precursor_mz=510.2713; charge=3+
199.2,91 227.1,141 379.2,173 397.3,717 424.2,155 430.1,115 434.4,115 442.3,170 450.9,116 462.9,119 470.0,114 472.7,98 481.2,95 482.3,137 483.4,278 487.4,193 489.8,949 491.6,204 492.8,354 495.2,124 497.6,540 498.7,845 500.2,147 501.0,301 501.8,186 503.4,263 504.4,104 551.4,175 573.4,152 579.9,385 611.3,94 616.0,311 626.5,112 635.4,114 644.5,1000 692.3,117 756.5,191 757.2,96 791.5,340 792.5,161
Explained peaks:
m/z 573.4: y4
m/z 450.9: y7(2+)
m/z 579.9: y9(2+)
m/z 430.1: y10(3+)
m/z 500.2: b4
m/z 379.2: b6(2+)
m/z 626.5: y5-H2O
m/z 482.3: b4-H2O
m/z 611.3: b5-H2O
m/z 434.4: b7-H2O(2+)
m/z 470.0: b8-H2O(2+)
m/z 442.3: y3-H2O or y7-NH3(2+)
m/z 644.5: y5 or y10(2+)
Putative IDs: {"QLEEEQQALQK[Carbamidomethyl]K": "65%", "QLEEEQQALQKK[Carbamidomethyl]": "5%", "none of these": "30%"}
The peaks do not settle the modification site.

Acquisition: Organism of origin: Mus musculus. Proteins were cut into peptides with trypsin. Instrument and fragmentation method: LTQ Orbitrap Elite, CID. Fragment m/z values are accurate only to about 0.5.